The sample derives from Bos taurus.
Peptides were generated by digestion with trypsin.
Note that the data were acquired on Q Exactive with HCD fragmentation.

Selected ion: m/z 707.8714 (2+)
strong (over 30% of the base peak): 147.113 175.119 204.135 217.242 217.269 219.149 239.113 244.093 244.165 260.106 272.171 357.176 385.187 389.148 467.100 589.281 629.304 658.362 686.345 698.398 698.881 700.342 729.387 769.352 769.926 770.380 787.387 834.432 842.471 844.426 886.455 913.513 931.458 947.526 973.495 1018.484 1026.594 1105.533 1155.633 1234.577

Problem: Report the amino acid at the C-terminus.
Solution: Arginine, R.

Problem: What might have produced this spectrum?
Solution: MQELALSEGALPR
Reliability: very strong
Next best: none found

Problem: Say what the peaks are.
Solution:
m/z 175.12: y1
m/z 260.11: b2
m/z 272.17: y2
m/z 389.15: b3
m/z 729.39: y7
m/z 842.47: y8
m/z 913.51: y9
m/z 1026.59: y10
m/z 1155.63: y11
Likely interfering peptide: HTFSGVASVESSSGEAFHVGK, 3+, precursor 707.34. Ions: y1 147.11, y2 204.14, b2 239.11, b6 629.30, y6 658.36, b7 700.34, y8 844.43, y9 931.46